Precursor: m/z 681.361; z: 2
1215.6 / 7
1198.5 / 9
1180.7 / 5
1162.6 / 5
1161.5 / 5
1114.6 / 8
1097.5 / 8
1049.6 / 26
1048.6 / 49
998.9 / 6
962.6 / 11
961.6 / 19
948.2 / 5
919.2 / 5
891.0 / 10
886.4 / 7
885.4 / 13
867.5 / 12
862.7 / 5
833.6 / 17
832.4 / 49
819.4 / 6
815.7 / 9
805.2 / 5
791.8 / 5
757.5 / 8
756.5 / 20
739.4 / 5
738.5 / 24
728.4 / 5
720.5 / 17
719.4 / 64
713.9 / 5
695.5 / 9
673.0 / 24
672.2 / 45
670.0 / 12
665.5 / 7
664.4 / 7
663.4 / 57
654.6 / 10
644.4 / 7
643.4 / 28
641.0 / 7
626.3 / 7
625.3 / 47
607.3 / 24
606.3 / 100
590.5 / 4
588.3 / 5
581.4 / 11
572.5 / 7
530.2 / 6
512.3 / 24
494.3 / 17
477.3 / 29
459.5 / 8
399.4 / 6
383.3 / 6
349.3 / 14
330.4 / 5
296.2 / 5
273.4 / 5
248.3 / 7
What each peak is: y5 (606.3), y6 (719.4), y7 (832.4), y9 (1048.6), b6-H2O (625.3), prec-H2O(2+) (672.2), y4 (477.3), b6 (643.4), y9 iso1 (1049.6), b7-H2O (738.5), b5-H2O (512.3), y5 iso1 (607.3), b7 (756.5), y8 (961.6), y6 iso1 (720.5), y7 iso1 (833.6), y3 (349.3), b8 (885.4), b8-H2O (867.5), y8 iso1 (962.6), y10(2+) (581.4), b10 (1114.6), b7 iso1 (757.5), b8 iso1 (886.4), b6 iso1 (644.4), b6-H2O iso1 (626.3), y2 (248.3), b5 (530.2), b4-H2O (383.3), a7 (728.4), b3-H2O (296.2), y5-H2O (588.3), b7-H2O iso1 (739.4)
Best hit: EAISELIEQTTK (very strong, 99%)
PTMs: none; Chemical formula: C58H100N14O23; Share of listed intensity explained: 72%; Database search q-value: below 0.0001; Order not shown by the fragments: E1-A2, T11-K12

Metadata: The study's record names Bathymodiolus thermophilus and Bathymodiolus azoricus. Sample conditions: material: gill tissue. Proteolysis was carried out with trypsin. MS2 resolution: low (0.5 m/z tolerance).